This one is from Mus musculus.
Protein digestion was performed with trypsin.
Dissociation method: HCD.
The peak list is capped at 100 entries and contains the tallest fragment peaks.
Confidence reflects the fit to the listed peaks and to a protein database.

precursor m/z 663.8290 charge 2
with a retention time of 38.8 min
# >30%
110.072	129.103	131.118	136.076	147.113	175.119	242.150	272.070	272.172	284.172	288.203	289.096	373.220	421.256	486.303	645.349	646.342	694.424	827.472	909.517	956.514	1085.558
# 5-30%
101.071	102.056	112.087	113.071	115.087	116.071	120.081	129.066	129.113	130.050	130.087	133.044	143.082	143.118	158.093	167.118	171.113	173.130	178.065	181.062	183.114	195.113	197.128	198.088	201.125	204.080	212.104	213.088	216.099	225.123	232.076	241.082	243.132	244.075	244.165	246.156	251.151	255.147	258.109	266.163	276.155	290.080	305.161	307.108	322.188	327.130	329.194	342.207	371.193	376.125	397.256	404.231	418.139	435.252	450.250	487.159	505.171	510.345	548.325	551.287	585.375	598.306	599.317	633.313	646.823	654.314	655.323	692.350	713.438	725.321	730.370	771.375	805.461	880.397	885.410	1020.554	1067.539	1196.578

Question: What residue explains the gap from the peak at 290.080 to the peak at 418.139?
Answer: The gap comes to 128.059. The residue that fits is glutamine (Q), residue mass 128.059.

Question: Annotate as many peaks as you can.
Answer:
101.071 → Imm-Q
102.056 → a1
110.072 → Imm-H
129.103 → y1-H2O
130.050 → b1
130.087 → y1-NH3
133.044 → Imm-C(cam)
147.113 → y1
266.163 → y2-H2O
272.070 → b2-H2O
284.172 → y2
290.080 → b2
397.256 → y3
418.139 → b3
487.159 → b4-H2O
505.171 → b4
510.345 → y4
694.424 → y6
805.461 → y7-NH3
909.517 → y8
1020.554 → y9-NH3

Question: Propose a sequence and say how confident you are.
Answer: (ac)-SC(cam)QSQPSLLHK
Estimated probability: 0.99
Other possibilities: none
Likely interfering peptide: LQEENQVITPR [z=2] - y1 175.119, b2 242.150, y2 272.172, b3 371.193, y3 373.220, y4 486.303, y5 585.375, y7 827.472, y8 956.514, y9 1085.558